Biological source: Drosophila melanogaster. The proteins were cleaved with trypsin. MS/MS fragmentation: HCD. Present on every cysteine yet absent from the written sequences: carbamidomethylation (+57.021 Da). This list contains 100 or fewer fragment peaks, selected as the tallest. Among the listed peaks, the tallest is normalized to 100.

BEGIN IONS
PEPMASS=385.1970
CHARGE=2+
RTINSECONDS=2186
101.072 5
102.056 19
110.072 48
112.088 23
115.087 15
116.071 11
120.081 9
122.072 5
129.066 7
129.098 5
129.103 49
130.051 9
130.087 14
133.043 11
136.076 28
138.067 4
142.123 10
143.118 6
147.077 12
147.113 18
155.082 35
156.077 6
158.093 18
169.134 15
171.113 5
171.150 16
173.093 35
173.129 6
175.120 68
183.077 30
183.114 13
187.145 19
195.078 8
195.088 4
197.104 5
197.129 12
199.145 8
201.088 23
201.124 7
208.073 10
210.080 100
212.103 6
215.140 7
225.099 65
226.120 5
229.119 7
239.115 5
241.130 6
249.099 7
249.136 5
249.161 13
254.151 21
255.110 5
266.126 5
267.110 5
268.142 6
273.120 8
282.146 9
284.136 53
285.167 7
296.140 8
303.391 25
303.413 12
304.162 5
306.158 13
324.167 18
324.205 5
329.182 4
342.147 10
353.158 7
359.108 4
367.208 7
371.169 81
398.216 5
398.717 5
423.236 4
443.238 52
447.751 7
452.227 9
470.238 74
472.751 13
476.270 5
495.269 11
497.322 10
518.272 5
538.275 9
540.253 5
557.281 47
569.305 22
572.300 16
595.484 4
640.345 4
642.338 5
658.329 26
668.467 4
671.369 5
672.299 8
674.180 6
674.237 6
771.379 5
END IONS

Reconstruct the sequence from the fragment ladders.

The neutral mass of the precursor (m/z 385.1970, 2+) is 768.379 Da.

The y ions, taken from the C-terminus, build up from water plus a proton (19.018):
y1 147.077: +128.059 = Q
y2 284.136: +137.059 = H
y3 371.169: +87.033 = S
y4 470.238: +99.069 = V
y5 569.305: +99.067 = V
y6 640.345: +71.040 = A
Gap between the last y ion and the whole peptide (MH+): 129.04 = E

Record: peptide EAVVSHQ, matched; mass 768.377 Da, calculated.

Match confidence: 99%
Interpreted peaks: 101.072 -> immonium Q, 102.056 -> a(1), 110.072 -> immonium H, 129.066 -> y(1)-18, 130.051 -> y(1)-17, 147.077 -> y(1), 173.093 -> a(2), 183.077 -> b(2)-18, 201.088 -> b(2), 266.126 -> y(2)-18, 267.110 -> y(2)-17, 282.146 -> b(3)-18, 284.136 -> y(2), 306.158 -> int. VSH-18, 324.167 -> int. VSH, 353.158 -> y(3)-18, 371.169 -> y(3), 423.236 -> int. VVSH, 452.227 -> y(4)-18, 470.238 -> y(4), 569.305 -> y(5), 640.345 -> y(6)